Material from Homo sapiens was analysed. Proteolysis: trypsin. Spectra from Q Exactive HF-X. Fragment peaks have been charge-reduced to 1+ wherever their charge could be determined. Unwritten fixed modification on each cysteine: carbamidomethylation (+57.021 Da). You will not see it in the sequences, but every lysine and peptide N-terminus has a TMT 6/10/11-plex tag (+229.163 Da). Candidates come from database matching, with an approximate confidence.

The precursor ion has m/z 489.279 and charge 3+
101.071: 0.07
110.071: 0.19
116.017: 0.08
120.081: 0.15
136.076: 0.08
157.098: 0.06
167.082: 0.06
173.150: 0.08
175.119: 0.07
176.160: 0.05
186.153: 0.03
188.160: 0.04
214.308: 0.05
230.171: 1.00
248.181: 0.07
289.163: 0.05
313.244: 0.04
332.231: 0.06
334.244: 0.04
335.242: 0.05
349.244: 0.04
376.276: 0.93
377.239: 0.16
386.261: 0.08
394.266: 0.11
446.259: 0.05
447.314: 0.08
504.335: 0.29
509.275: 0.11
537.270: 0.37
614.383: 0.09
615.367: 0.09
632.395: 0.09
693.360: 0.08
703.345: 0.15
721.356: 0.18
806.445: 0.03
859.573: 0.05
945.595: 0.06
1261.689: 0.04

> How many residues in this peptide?
9 residues long.

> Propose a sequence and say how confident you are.
FCPSIQGAK
Assignment confidence: 99%

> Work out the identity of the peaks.
376.28 y1
447.31 y2
504.34 y3
632.40 y4
377.24 b1
537.27 b2
721.36 b4
614.38 y4-H2O
615.37 y4-NH3
703.35 b4-H2O
349.24 a1
509.28 a2
693.36 a4
101.07 Imm-Q
120.08 Imm-F
230.17 whole tag

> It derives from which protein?
F-box only protein 30 (FBXO30, Q8TB52), residues 569 to 577.